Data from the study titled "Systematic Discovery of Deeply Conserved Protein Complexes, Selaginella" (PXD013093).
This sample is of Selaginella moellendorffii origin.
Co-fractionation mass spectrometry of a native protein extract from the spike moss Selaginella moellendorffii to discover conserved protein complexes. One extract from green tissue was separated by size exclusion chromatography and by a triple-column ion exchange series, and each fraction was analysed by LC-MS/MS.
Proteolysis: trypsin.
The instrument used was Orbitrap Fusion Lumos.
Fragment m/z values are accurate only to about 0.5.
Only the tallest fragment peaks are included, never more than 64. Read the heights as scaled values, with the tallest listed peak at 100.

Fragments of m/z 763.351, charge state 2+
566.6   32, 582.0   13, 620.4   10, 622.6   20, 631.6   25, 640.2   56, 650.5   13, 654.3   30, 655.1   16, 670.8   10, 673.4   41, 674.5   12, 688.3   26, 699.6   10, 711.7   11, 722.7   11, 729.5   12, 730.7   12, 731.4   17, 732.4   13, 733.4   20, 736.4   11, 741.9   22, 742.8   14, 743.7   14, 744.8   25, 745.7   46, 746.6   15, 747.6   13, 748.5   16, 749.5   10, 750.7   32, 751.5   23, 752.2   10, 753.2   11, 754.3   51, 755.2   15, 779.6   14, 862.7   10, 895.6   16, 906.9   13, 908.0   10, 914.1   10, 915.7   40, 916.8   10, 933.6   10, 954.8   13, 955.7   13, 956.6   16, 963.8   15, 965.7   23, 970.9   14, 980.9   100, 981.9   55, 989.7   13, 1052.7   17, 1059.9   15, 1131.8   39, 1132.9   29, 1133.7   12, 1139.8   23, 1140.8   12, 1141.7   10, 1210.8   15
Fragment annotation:
mz,ion
650.5,y5
729.5,b7-H2O
754.3,precursor-H2O++
779.6,y6
965.7,y7
1052.7,y8
1139.8,y9
1140.8,y9 M+1
1210.8,y10
Possible identities:
1. DSIASSWEEFQAR (prob. 0.90)
Modified residues: none
Monoisotopic mass: 1524.6845 Da
Bonds covered: 6 of 12
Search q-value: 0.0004
Measured neutral mass: 1524.687 Da
Residues whose order the peaks leave open: D1-I3, E9-R13